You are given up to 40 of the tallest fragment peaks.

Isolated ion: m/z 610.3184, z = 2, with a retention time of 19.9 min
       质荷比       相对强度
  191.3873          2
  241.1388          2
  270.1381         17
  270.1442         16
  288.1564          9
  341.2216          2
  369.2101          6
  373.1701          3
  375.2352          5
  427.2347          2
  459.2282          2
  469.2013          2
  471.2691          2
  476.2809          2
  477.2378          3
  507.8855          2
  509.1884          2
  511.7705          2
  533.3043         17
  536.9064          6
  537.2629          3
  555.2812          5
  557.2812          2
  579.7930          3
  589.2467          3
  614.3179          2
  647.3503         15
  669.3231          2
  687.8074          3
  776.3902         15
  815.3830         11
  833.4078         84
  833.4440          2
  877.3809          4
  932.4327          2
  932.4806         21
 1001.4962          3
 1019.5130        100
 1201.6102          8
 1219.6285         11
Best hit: TVSVGENGTTVR
How sure: very strong, 99%
Molecular formula: C49H86N16O20
Monoisotopic mass: 1218.6204 Da
Taxon: Caulobacter vibrioides
Precursor neutral mass: 1218.622 Da
Labelled peaks: 375.2352 is y(3), 476.2809 is y(4), 533.3043 is y(5), 647.3503 is y(6), 776.3902 is y(7), 833.4078 is y(8), 932.4806 is y(9), 1019.5130 is y(10), 288.1564 is b(3), 1001.4962 is y(10)-H2O, 270.1442 is b(3)-H2O, 369.2101 is b(4)-H2O, 555.2812 is b(6)-H2O, 669.3231 is b(7)-H2O, 1219.6285 is precursor, 373.1701 is internal SVGE

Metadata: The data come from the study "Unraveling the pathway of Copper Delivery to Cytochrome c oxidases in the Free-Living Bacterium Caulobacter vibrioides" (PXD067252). The biological source of the sample is Caulobacter vibrioides NA1000. Experimental condition: strain: NA1000; material: whole cells. Peptides were generated by digestion with trypsin. The data come from timsTOF Pro.